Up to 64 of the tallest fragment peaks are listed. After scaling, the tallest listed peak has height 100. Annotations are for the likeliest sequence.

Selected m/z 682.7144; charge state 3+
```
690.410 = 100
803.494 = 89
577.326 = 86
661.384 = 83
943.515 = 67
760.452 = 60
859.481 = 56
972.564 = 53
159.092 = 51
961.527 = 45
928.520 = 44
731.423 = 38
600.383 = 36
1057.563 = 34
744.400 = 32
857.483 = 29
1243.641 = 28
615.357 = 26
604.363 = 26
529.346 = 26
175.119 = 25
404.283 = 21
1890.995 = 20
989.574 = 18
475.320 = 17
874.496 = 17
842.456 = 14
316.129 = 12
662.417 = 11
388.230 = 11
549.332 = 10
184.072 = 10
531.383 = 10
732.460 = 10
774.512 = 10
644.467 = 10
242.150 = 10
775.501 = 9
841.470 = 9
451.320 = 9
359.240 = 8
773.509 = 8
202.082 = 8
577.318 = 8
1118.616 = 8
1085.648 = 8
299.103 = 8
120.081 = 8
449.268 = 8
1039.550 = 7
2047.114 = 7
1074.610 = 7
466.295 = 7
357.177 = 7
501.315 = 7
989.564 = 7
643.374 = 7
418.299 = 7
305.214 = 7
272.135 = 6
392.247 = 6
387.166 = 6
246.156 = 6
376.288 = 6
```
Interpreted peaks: {"175.119": "y1 +R", "388.230": "y3 +VN", "501.315": "y4 +L", "615.357": "y5 +N", "744.400": "y6 +E", "857.483": "y7 +L", "928.520": "y8 +A", "1057.563": "y9 +E", "1243.641": "y10 +W", "392.247": "b1 +[+304.2071]-S", "449.268": "b2 +G", "577.326": "b3 +Q", "690.410": "b4 +L", "803.494": "b5 +L", "989.574": "b6 +W", "1118.616": "b7 +E", "272.135": "y2-17", "1039.550": "y9-18", "549.332": "a3", "662.417": "a4", "775.501": "a5", "242.150": "int. QL", "316.129": "int. WE", "357.177": "int. LEN", "387.166": "int. WEA", "159.092": "immonium W", "305.214": "intact tag"}
Possible sequences:
1. [+304.2071]-SGQLLWEALENLVNR (99%)
Modifications: a TMTpro tag on the N-terminus; Theoretical neutral mass: 2045.1230 Da; Matched intensity: 48%; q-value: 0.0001; Species: Mus musculus; Order not fixed by the main ion series: V13-N14
Likely co-fragmented peptide: [+304.2071]-VAEGVNSLLQMAGLLAR, 3+, precursor 682.73. Ions: y2 246.156, y3 359.240, b2 475.320, y5 529.346, y6 600.383, b3 604.363, b4 661.384, y7 731.423, b5 760.452, y8 859.481, b6 874.496, b7 961.527, y9 972.564, b8 1074.610, y10 1085.648

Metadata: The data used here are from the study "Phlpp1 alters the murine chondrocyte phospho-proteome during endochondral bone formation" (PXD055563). Sample species: Mus musculus. Digest: trypsin. The mass spectrometer was Orbitrap Fusion Lumos.